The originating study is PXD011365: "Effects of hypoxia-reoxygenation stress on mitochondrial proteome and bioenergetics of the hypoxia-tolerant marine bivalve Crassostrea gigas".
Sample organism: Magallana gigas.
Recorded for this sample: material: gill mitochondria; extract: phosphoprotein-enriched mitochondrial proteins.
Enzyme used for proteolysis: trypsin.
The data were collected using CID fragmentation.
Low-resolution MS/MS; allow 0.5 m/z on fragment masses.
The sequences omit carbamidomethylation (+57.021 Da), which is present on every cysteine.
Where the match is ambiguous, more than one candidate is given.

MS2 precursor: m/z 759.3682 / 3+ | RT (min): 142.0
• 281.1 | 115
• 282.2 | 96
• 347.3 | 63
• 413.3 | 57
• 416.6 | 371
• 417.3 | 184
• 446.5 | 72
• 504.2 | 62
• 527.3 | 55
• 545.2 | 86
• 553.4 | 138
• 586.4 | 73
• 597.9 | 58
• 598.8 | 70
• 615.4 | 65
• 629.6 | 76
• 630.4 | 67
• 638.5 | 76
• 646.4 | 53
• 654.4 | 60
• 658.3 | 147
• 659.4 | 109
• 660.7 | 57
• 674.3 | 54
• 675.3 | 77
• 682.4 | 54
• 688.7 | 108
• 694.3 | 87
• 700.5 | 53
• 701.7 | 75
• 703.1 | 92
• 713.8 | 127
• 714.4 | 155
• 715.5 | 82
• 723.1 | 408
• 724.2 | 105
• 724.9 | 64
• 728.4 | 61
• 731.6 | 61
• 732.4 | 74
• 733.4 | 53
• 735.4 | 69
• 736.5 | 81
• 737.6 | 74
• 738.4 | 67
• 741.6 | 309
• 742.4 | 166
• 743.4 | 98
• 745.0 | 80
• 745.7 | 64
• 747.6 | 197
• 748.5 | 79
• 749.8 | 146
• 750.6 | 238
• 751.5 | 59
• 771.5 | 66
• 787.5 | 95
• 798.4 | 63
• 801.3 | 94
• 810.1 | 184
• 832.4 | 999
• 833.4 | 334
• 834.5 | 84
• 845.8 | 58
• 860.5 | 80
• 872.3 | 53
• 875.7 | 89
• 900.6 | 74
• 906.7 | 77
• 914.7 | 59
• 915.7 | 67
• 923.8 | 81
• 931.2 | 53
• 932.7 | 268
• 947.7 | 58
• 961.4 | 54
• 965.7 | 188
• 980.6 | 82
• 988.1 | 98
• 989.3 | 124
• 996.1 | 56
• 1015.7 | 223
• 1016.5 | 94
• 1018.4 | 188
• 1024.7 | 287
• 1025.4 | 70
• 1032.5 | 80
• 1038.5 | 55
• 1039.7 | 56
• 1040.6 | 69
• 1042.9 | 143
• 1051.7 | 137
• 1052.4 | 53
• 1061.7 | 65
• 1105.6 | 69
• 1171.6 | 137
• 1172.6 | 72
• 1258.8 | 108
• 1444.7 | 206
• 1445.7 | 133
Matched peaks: 832.4 y7, 723.1 b14++, 416.6 y7++, 833.4 y7 iso1, 1024.7 y19++, 932.7 y17++, 1444.7 b14, 1018.4 y9, 965.7 b18++, 810.1 y15++, 658.3 b6, 553.4 y10++, 1051.7 b20++, 1171.6 b11, 1445.7 b14 iso1, 713.8 b14-H2O++, 989.3 y18++, 688.7 y13++, 875.7 y16++, 638.5 y12++, 900.6 b8, 586.4 b11++, 1172.6 b11 iso1, 735.4 y6, 1105.6 y10, 347.3 y3, 413.3 b4, 527.3 b5, 961.4 y8
Top candidate: DIALNMLETGLSGEPCEVTAR (secure)
Calculated monoisotopic mass: 2275.0824 Da; Bond coverage: 14 of 20; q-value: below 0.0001; Neutral mass: 2275.083 Da; Residues whose order the peaks leave open: D1-I2, L7-E8, G10-L11, C16-V18, T19-A20